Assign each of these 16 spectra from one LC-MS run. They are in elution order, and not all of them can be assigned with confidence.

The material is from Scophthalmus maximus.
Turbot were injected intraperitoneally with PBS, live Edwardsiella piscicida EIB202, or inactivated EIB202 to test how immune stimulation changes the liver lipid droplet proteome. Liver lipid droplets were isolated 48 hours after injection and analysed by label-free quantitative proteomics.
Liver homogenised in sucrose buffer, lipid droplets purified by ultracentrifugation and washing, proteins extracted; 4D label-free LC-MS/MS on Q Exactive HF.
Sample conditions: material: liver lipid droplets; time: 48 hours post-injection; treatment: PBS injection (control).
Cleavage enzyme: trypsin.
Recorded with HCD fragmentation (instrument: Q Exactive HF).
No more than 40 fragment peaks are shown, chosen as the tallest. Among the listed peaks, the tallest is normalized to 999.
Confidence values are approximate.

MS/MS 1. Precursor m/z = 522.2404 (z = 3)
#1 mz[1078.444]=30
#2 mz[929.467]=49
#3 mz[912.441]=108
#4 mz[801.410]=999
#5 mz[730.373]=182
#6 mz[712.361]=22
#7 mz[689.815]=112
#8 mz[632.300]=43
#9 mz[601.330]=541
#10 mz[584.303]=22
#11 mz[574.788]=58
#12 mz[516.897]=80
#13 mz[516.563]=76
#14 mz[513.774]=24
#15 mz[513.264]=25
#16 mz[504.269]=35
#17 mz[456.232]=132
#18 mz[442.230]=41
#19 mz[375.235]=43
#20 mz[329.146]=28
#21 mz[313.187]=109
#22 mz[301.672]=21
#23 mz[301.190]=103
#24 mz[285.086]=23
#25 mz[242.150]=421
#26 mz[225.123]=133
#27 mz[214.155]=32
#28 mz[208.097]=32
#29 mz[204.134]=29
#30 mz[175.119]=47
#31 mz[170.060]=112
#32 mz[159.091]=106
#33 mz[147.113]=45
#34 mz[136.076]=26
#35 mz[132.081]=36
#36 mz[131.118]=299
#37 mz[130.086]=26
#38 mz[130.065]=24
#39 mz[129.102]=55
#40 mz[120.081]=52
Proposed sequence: WDDQREEGTFPGK
Estimated probability: 0.90
Other contenders: none in contention
Chemical formula: C68H97N19O24; Residues the ladder does not order: Q4-F10
Fragment ions:
120.081 → F immonium
129.102 → y1-H2O
130.086 → y1-NH3
147.113 → y1
159.091 → W immonium
204.134 → y2
301.190 → y3
516.563 → precursor-NH3^3+
516.897 → precursor-NH3^3+ isotope
574.788 → y10^2+
632.300 → y11^2+
689.815 → y12^2+
Looks chimeric with: LQAEPESLR, charge 2, m/z 521.78; its peaks: y1 175.119, b2 242.150, b3 313.187, y3 375.235, b4 442.230, y5 601.330, y6 730.373, y7 801.410, y8 929.467

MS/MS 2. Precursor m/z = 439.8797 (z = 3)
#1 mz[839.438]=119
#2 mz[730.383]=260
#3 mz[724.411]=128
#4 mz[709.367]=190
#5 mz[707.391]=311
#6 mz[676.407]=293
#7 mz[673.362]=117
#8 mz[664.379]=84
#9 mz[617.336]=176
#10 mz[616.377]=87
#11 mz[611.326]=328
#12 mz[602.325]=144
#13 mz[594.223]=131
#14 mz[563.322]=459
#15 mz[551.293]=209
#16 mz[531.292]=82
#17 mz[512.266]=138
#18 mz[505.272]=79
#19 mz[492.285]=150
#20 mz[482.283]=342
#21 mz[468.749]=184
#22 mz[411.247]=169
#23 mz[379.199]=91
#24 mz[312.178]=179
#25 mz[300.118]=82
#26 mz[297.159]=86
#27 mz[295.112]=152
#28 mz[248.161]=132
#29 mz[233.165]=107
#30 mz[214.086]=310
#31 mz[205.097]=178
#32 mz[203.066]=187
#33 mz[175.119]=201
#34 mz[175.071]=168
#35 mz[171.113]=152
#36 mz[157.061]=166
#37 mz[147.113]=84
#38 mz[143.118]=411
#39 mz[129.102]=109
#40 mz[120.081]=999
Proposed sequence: FM(ox)SPDIEAVHR
Estimated probability: 0.99
Other contenders: none in contention
Chemical formula: C57H88N16O18S; Residues the ladder does not order: F1-M2
Fragment ions:
120.081 → F immonium
143.118 → internal-AV-CO
171.113 → internal-AV
175.119 → y1
295.112 → b2
297.159 → y5-H2O^2+
300.118 → internal-SPD
312.178 → y2
411.247 → y3
468.749 → y8^2+
482.283 → y4
512.266 → y9^2+
594.223 → b5
611.326 → y5
707.391 → y6-NH3
724.411 → y6
839.438 → y7

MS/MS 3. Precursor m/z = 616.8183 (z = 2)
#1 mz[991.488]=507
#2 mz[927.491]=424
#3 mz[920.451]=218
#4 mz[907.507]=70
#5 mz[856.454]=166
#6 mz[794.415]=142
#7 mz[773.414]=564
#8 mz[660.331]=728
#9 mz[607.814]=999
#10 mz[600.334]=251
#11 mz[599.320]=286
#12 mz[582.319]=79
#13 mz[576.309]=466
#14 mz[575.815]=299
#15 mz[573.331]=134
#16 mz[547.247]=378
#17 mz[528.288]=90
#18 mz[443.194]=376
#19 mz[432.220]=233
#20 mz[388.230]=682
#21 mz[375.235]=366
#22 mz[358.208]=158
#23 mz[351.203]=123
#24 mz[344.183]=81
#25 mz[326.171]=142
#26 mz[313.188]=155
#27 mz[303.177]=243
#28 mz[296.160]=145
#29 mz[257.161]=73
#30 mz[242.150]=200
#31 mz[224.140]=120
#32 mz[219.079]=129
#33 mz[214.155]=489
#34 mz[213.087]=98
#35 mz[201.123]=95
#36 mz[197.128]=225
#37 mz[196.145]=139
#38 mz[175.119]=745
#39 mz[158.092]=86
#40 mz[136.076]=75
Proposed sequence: QLAM(ox)ILDEQR
Estimated probability: 0.99
Other contenders: none in contention
Chemical formula: C51H89N15O18S; Residues the ladder does not order: Q1-L2
Fragment ions:
158.092 → y1-NH3
175.119 → y1
214.155 → a2
219.079 → internal-AM(ox)
224.140 → b2-H2O
242.150 → b2
296.160 → b3-NH3
303.177 → y2
313.188 → b3
432.220 → y3
443.194 → b4-NH3
547.247 → y4
607.814 → precursor-H2O^2+
660.331 → y5
773.414 → y6
856.454 → y7-CH4SO
920.451 → y7
927.491 → y8-CH4SO
991.488 → y8

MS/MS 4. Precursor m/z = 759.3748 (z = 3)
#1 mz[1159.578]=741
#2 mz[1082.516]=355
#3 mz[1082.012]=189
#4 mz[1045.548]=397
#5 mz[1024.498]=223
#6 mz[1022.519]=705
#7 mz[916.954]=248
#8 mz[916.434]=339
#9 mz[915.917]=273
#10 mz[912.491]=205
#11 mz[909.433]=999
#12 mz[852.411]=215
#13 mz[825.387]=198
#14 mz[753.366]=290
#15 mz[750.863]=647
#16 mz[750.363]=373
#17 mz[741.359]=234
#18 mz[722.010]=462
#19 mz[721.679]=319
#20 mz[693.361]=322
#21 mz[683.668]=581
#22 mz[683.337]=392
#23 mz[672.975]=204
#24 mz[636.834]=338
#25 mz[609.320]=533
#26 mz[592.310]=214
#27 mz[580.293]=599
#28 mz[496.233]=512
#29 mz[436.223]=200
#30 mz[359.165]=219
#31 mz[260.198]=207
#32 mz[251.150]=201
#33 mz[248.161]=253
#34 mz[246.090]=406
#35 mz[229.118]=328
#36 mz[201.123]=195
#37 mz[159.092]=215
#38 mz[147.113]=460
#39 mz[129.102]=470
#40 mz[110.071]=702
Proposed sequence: IDTDKDGYVSHGELHYWIK
Estimated probability: 0.90
Other contenders: none in contention
Chemical formula: C104H150N26O32; Residues the ladder does not order: T3-K5, D6-H11, G12-Y16
Fragment ions:
110.071 → H immonium
129.102 → y1-H2O
147.113 → y1
159.092 → W immonium
201.123 → a2
229.118 → b2
260.198 → y2
592.310 → y4-NH3
683.337 → y17^3+
683.668 → y17^3+ isotope
721.679 → y18^3+
722.010 → y18^3+ isotope
753.366 → precursor-H2O^3+
825.387 → b15-H2O^2+
852.411 → y14^2+
915.917 → b16^2+
1024.498 → y17^2+
1045.548 → y8
1082.012 → y18^2+
1082.516 → y18^2+ isotope
Looks chimeric with: NMLHITDTGVGMTK, charge 2, m/z 759.38; its peaks: b2 246.090, y2 248.161, y4 436.223, b4 496.233, b5 609.320, y7 693.361, y9 909.433, y10 1022.519, y11 1159.578

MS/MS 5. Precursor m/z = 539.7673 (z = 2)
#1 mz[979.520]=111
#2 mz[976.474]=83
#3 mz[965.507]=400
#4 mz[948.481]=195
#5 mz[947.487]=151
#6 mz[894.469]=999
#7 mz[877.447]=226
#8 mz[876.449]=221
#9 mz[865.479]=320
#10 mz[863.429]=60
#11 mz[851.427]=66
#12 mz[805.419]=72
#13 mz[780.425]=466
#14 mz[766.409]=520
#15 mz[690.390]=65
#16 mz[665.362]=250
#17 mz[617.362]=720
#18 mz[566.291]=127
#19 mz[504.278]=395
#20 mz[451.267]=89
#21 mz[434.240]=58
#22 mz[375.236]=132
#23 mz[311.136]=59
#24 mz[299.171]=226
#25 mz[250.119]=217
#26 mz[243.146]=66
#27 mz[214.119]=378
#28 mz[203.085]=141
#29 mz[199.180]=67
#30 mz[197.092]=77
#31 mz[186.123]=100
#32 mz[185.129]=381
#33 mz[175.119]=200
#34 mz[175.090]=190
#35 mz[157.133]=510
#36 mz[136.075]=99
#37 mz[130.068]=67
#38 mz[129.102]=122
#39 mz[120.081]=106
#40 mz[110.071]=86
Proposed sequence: MAADMAVELK
Estimated probability: 0.90
Other contenders: none in contention
Chemical formula: C45H79N11O15S2; Residues the ladder does not order: M5-K10
Fragment ions:
129.102 → y1-H2O
175.090 → a2
203.085 → b2
690.390 → y6
805.419 → y7
876.449 → y8
877.447 → y8 isotope
947.487 → y9
Looks chimeric with: LANYLETVR, charge 2, m/z 539.80; its peaks: y1 175.119, b2 185.129, b3 299.171, y3 375.236, y4 504.278, y5 617.362, y6 780.425, y7 894.469, y8 965.507

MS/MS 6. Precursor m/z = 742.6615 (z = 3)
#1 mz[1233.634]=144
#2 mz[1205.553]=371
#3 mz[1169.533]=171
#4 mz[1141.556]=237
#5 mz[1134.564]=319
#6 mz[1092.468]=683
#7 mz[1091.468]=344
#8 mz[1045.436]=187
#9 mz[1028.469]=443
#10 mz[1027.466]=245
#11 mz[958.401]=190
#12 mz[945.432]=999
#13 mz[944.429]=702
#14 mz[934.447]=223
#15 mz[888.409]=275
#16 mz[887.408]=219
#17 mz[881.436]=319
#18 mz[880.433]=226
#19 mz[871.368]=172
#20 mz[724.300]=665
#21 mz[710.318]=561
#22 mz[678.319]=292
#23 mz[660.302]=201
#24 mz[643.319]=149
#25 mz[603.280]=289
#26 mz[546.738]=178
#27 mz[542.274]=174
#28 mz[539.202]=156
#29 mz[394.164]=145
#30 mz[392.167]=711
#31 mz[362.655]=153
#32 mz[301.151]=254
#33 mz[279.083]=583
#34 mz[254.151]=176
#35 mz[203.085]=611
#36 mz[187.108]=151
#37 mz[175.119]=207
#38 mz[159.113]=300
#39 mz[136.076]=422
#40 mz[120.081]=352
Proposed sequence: SVNISQQSSSYSSFPM(ox)DSMK
Estimated probability: 0.50
Other contenders: SVNISQQSSSYSSFPMDSM(ox)K, 0.40
Positional isomers that this scan does not fully resolve.
Fragment ions, taking the likeliest candidate:
120.081 → F immonium
136.076 → Y immonium
159.113 → a2
187.108 → b2
301.151 → b3
362.655 → y6^2+
392.167 → internal-FPM(ox)
660.302 → y6-CH4SO
724.300 → y6
871.368 → y7
958.401 → y8
1045.436 → y9

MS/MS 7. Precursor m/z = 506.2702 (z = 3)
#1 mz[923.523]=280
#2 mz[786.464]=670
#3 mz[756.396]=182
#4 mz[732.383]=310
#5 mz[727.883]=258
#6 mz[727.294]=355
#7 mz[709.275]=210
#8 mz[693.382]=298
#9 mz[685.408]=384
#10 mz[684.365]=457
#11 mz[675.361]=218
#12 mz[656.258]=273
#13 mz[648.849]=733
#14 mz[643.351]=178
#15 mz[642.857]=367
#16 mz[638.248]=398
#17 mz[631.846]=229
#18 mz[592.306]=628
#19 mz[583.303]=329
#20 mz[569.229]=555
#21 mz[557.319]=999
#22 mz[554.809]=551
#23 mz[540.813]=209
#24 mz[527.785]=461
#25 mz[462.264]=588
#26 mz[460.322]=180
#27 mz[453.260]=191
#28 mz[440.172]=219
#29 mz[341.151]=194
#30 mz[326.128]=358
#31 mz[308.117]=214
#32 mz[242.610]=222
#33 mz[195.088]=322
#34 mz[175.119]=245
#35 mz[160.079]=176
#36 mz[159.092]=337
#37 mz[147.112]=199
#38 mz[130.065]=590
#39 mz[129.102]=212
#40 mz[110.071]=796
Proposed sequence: MTGADGRPPNFLLK
Estimated probability: 0.60
Other contenders: none in contention
Fragment ions:
129.102 → y1-H2O
147.112 → y1
642.857 → y12^2+
684.365 → y13-H2O^2+
693.382 → y13^2+
Looks chimeric with: HGMWGSALEMHTKPWVR, charge 4, m/z 506.50; its peaks: y1 175.119, b2 195.088, b3 326.128, y4 557.319, b5 569.229, b6 656.258, b7 727.294, y6 786.464, y7 923.523

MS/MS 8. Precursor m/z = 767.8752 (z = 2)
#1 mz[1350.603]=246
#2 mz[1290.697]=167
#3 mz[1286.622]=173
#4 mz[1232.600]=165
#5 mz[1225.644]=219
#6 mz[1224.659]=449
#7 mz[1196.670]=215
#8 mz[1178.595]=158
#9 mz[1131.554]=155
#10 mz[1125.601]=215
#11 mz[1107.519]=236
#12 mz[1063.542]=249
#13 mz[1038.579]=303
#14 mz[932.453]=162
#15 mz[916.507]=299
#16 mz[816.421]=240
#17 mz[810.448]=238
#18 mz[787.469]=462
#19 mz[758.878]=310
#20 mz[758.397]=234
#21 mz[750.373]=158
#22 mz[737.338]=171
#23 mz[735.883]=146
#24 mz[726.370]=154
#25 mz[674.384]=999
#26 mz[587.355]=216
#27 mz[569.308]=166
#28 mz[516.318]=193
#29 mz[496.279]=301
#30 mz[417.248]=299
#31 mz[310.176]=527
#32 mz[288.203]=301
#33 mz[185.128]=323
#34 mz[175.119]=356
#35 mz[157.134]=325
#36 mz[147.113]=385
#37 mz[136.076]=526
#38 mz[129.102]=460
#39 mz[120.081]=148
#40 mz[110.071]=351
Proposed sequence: LAGDDM(ox)EISAVELR
Estimated probability: 0.99
Other contenders: none in contention
Chemical formula: C63H107N17O25S; Residues the ladder does not order: L1-A2, G3-D4
Fragment ions:
157.134 → a2
175.119 → y1
185.128 → b2
288.203 → y2
417.248 → y3
516.318 → y4
587.355 → y5
674.384 → y6
758.878 → precursor-H2O^2+
787.469 → y7
916.507 → y8
1063.542 → y9
1178.595 → y10
1286.622 → y12-CH4SO
1350.603 → y12

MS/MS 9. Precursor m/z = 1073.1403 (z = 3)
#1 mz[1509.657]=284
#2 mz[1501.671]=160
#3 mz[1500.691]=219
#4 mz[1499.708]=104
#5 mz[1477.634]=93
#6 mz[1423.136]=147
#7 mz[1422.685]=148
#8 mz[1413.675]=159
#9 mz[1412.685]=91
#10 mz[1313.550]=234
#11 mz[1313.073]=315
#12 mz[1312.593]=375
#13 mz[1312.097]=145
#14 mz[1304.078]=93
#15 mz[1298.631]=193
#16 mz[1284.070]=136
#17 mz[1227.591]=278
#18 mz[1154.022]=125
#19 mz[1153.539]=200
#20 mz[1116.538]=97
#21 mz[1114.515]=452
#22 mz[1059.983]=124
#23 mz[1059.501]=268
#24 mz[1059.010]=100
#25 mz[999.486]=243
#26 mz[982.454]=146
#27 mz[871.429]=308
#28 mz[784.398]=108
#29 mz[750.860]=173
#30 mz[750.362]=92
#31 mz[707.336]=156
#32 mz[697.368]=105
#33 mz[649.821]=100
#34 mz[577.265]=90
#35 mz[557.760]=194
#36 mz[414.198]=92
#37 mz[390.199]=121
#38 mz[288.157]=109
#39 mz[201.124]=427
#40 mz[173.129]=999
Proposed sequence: TVSSGYGGGM(ox)GMGGGGFELSNALDQSSGHLNEK
Estimated probability: 0.50
Other contenders: TVSSGYGGGMGM(ox)GGGGFELSNALDQSSGHLNEK, 0.40
Positional isomers that this scan does not fully resolve.
Fragment ions, taking the likeliest candidate:
173.129 → a2
201.124 → b2
288.157 → b3
390.199 → y3
414.198 → b5-H2O
557.760 → y10^2+
577.265 → b6-H2O
649.821 → y12^2+
697.368 → y6
750.362 → y14^2+
784.398 → y7
871.429 → y8
982.454 → y9-NH3
999.486 → y9
1059.010 → y21^2+
1114.515 → y10
1227.591 → y11
1298.631 → y12
1312.097 → y27^2+
1312.593 → y27^2+ isotope
1412.685 → y13
1499.708 → y14

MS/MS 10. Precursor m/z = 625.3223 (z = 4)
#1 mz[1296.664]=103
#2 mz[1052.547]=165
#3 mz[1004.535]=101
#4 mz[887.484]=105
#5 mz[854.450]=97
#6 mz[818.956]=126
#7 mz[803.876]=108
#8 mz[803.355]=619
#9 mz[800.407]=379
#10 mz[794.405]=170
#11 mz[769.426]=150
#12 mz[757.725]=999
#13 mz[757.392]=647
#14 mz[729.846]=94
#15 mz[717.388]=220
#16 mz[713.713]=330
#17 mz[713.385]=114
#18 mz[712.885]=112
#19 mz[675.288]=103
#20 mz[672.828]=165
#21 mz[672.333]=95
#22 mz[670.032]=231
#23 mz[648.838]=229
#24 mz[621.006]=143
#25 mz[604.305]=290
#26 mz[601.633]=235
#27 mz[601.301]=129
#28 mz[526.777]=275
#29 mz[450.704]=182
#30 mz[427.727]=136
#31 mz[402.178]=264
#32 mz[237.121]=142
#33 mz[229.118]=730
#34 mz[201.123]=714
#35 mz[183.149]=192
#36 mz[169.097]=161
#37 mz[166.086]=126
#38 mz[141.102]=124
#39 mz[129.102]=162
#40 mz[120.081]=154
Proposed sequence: VEMMFSHVLKPFPTHITQAER
Estimated probability: 0.99
Other contenders: none in contention
Chemical formula: C113H176N30O30S2; Residues the ladder does not order: P11-F12, P13-T14, T17-R21
Fragment ions:
120.081 → F immonium
201.123 → a2
229.118 → b2
427.727 → y7^2+
526.777 → y9^2+
604.305 → y5
621.006 → y16^3+
648.838 → y11^2+
670.032 → y17^3+
712.885 → y12^2+
713.385 → y12^2+ isotope
713.713 → y18^3+
717.388 → y6
757.392 → y19^3+
757.725 → y19^3+ isotope
769.426 → y13^2+
800.407 → y20^3+
818.956 → y14^2+
854.450 → y7
887.484 → y15^2+
1004.535 → y17^2+
1052.547 → y9
1296.664 → y11

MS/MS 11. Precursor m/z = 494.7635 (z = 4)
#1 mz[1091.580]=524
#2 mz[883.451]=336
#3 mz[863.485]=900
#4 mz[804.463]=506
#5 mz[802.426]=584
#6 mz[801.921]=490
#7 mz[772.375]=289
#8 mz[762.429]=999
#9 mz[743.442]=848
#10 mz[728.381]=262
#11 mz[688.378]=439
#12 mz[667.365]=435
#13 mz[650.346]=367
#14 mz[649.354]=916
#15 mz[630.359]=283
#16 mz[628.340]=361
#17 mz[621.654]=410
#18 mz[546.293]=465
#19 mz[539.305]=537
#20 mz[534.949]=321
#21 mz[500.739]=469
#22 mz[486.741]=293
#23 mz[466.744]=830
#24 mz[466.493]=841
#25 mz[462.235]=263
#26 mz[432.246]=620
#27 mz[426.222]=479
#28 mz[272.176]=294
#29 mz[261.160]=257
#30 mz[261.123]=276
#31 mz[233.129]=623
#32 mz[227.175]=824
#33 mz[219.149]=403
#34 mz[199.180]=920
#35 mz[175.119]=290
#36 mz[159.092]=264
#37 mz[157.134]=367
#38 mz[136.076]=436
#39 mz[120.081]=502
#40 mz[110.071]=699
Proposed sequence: IPYFNIHPMPVQLNHR
Estimated probability: 0.99
Other contenders: none in contention
Chemical formula: C92H138N26O21S; Residues the ladder does not order: N5-H7, P8-M9, P10-V11, N14-H15
Fragment ions:
110.071 → H immonium
120.081 → F immonium
136.076 → Y immonium
175.119 → y1
426.222 → y3
432.246 → y7^2+
466.493 → y15^4+
466.744 → y15^4+ isotope
534.949 → y13^3+
539.305 → y4
546.293 → y9^2+
621.654 → y15^3+
667.365 → y5
728.381 → y12^2+
772.375 → internal-PYFNIH
801.921 → y13^2+
802.426 → y13^2+ isotope
863.485 → y7
883.451 → y14^2+
1091.580 → y9

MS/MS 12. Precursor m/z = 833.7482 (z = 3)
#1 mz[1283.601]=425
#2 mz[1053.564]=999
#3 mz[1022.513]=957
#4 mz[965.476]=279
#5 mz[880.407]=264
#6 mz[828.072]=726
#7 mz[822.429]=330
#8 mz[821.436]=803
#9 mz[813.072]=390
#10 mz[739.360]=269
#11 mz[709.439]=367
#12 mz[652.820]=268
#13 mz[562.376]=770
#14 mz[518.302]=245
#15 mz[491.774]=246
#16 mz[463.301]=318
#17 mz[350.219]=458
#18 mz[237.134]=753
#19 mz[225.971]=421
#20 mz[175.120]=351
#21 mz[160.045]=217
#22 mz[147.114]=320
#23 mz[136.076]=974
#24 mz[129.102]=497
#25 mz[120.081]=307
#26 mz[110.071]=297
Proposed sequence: HVIIVFTDGAYNM(ox)GGSPTFTVEK
Estimated probability: 0.99
Other contenders: none in contention
Chemical formula: C113H171N27O35S; Residues the ladder does not order: H1-V2, T7-G9, N12-M13, G15-S16, P17-E22
Fragment ions:
110.071 → H immonium
120.081 → F immonium
129.102 → y1-H2O
136.076 → Y immonium
147.114 → y1
237.134 → b2
350.219 → b3
463.301 → b4
491.774 → b9^2+
562.376 → b5
709.439 → b6
739.360 → b13^2+
821.436 → y7
828.072 → precursor-NH3^3+
965.476 → y9
1022.513 → y10
1053.564 → b10
1283.601 → y12

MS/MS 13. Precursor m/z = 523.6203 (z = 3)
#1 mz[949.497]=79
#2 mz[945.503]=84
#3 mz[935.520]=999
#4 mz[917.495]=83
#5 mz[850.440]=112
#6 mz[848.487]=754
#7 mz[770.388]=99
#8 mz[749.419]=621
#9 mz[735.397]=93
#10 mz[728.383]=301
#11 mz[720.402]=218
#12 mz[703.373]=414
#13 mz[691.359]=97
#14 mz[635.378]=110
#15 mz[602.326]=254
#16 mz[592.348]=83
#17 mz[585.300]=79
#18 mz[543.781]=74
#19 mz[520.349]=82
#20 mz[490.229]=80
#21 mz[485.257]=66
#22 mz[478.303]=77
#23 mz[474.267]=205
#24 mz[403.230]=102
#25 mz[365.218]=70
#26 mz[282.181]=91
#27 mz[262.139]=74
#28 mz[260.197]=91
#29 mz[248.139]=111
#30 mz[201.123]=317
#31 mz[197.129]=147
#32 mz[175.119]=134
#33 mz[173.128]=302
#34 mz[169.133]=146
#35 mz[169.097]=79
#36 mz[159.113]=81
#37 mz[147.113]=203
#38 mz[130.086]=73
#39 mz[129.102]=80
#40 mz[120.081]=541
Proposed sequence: LGQLAHDVAAELGFK
Estimated probability: 0.90
Other contenders: none in contention
Chemical formula: C71H113N19O21; Residues the ladder does not order: G2-A5, D7-V8, A9-F14
Fragment ions:
120.081 → F immonium
129.102 → y1-H2O
130.086 → y1-NH3
147.113 → y1
543.781 → y10^2+
691.359 → y13-NH3^2+
728.383 → y14^2+
735.397 → y7
949.497 → y9

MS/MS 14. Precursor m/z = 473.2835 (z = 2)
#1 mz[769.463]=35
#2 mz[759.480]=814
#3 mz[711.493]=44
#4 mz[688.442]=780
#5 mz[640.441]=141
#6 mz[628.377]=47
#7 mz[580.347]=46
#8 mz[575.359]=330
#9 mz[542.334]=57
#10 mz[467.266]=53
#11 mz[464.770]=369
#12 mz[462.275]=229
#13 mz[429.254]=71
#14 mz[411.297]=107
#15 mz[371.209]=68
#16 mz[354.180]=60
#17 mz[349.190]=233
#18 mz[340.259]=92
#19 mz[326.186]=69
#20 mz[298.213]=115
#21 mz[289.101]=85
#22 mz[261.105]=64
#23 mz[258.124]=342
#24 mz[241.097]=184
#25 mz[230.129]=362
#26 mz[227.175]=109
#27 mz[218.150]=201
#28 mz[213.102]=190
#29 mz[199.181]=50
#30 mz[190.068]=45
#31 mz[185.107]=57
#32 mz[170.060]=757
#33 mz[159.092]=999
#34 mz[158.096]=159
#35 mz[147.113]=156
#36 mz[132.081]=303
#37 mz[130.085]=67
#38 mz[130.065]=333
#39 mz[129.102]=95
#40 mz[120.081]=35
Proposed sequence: WALLLMAK
Estimated probability: 0.99
Other contenders: none in contention
Chemical formula: C46H76N10O9S; Residues the ladder does not order: none
Fragment ions:
129.102 → y1-H2O
130.085 → y1-NH3
147.113 → y1
159.092 → W immonium
199.181 → internal-LL-CO
218.150 → y2
227.175 → internal-LL
230.129 → a2
258.124 → b2
298.213 → internal-ALL
340.259 → internal-LLL
349.190 → y3
371.209 → b3
411.297 → internal-ALLL
429.254 → internal-LLMA
462.275 → y4
464.770 → precursor-NH3^2+
575.359 → y5
688.442 → y6
759.480 → y7

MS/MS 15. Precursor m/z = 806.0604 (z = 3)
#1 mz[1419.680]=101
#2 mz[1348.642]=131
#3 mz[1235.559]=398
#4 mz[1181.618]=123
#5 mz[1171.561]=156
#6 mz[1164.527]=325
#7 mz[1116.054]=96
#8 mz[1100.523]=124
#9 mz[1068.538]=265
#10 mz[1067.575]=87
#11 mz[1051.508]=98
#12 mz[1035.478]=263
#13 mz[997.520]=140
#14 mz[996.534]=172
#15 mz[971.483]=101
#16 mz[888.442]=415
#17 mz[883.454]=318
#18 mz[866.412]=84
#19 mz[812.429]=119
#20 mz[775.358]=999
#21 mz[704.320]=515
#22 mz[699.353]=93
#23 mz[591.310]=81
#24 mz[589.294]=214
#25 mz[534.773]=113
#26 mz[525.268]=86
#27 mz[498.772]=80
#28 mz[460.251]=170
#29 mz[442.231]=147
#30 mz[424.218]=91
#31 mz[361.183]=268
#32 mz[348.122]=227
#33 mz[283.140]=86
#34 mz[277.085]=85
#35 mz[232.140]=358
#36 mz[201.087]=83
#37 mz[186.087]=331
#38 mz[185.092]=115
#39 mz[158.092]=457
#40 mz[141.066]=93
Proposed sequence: NAPSPAATSSLAIAEM(ox)IADEVEGR
Estimated probability: 0.99
Other contenders: none in contention
Chemical formula: C100H166N28O39S; Residues the ladder does not order: N1-A2, S4-L11, G23-R24
Fragment ions:
158.092 → a2
185.092 → internal-PS
186.087 → b2
201.087 → internal-AE
232.140 → y2
277.085 → internal-EM(ox)
283.140 → b3
348.122 → internal-AEM(ox)
361.183 → y3
424.218 → internal-PSPAA
460.251 → y4
525.268 → internal-PSPAAT
589.294 → y5
704.320 → y6
775.358 → y7
888.442 → y8
971.483 → y9-CH4SO
1035.478 → y9
1051.508 → b12-NH3
1068.538 → b12
1100.523 → y10-CH4SO
1116.054 → y22^2+
1164.527 → y10
1171.561 → y11-CH4SO
1181.618 → b13
1235.559 → y11
1348.642 → y12
1419.680 → y13

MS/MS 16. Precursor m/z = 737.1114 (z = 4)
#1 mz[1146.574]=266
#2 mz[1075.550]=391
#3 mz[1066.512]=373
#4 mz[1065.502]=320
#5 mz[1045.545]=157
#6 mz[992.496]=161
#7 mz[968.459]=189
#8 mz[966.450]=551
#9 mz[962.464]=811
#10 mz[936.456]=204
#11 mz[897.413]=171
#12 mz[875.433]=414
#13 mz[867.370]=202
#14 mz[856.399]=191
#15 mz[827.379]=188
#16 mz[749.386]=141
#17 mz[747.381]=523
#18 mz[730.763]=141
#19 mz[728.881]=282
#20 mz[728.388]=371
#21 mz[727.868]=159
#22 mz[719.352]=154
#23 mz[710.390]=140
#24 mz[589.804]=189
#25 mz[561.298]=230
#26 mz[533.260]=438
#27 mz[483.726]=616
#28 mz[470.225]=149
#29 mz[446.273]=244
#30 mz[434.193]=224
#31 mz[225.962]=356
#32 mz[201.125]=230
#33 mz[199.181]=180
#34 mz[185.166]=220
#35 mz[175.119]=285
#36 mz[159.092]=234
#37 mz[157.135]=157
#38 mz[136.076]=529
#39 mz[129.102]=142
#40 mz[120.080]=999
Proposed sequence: GHSHFVSDVVISSDGQFALSGAWDGTLR
Estimated probability: 0.90
Other contenders: none in contention
Chemical formula: C130H193N37O42; Residues the ladder does not order: G1-D8, S12-F17, G21-A22, G25-L27
Fragment ions:
120.080 → F immonium
159.092 → W immonium
175.119 → y1
201.125 → internal-IS
434.193 → b8^2+
446.273 → y4
483.726 → b9^2+
533.260 → b10^2+
561.298 → y5
589.804 → b11^2+
747.381 → y6
867.370 → b8
875.433 → y8
962.464 → y9
966.450 → b9
992.496 → b19^2+
1065.502 → b10
1066.512 → b10 isotope
1075.550 → y10
1146.574 → y11